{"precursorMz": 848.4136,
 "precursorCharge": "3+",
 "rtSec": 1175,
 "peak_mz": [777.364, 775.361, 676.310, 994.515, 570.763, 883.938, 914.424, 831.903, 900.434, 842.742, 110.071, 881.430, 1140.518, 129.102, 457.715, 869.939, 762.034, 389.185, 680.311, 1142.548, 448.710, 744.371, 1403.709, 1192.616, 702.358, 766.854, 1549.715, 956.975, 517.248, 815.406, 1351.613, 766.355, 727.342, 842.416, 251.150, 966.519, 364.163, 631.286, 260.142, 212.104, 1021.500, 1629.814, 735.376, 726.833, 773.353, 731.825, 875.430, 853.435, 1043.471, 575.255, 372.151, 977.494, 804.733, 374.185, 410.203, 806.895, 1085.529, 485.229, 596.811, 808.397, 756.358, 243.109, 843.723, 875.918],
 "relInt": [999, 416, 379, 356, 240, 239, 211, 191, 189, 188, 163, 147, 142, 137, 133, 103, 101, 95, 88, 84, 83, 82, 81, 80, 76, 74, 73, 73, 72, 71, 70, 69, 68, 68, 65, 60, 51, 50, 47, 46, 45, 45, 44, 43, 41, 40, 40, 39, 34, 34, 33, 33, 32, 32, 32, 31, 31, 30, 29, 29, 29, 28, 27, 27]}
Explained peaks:
  517.248 y6
  680.311 y7
  777.364 y8
  389.185 y8^2
  914.424 y9
  457.715 y9^2
  1043.471 y10
  1140.518 y11
  570.763 y11^2
  1351.613 y13
  676.310 y13^2
  726.833 y14^2
  1549.715 y15
  775.361 y15^2
  831.903 y16^2
  900.434 y17^2
  956.975 y18^2
  1021.500 y19^2
  1085.529 y20^2
  1142.548 y21^2
  762.034 y21^3
  804.733 y22^3
  260.142 b2
  374.185 b3
  631.286 b5
  744.371 b6
  881.430 b7
  994.515 b8
  1192.616 b10
  596.811 b10^2
  1403.709 b12
  702.358 b12^2
  1629.814 b14
  815.406 b14^2
  883.938 b15^2
  766.355 y15-H2O^2
  766.854 y15-NH3^2
  243.109 b4-NH3^2
  727.342 b6-NH3
  977.494 b8-NH3
  806.895 b14-NH3^2
  875.430 b15-NH3^2
  853.435 a7
  966.519 a8
  842.416 precursor-H2O^3
  842.742 precursor-NH3^3
  212.104 int(PN)
  251.150 int(IH)
  364.163 int(PEH)
  372.151 int(NQE)
  410.203 int(PTPN)
  575.255 int(PNPEH)
  110.071 H immonium
Shortlist:
- MKNQEIHLPTPNPEHPYGGGNGR: 99%
Share of listed intensity explained: 91% | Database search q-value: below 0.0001 | Species: Akkermansia muciniphila | Observed mass: 2542.219 Da

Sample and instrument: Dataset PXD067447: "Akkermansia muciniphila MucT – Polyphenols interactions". The sample material stems from Akkermansia muciniphila ATCC BAA-835. The study examines how the gut bacterium Akkermansia muciniphila MucT adapts at the proteome level to dietary proanthocyanidins, with attention to iron acquisition and xenosiderophore uptake. Cultures were grown in basal medium with cranberry PACs, grape skin PACs, urolithin A or a vehicle control, in triplicate, and harvested after 12 and 21 hours. Proteins were proteolysed with trypsin. Fragmentation was carried out by HCD, with Orbitrap Exploris 480 as the instrument.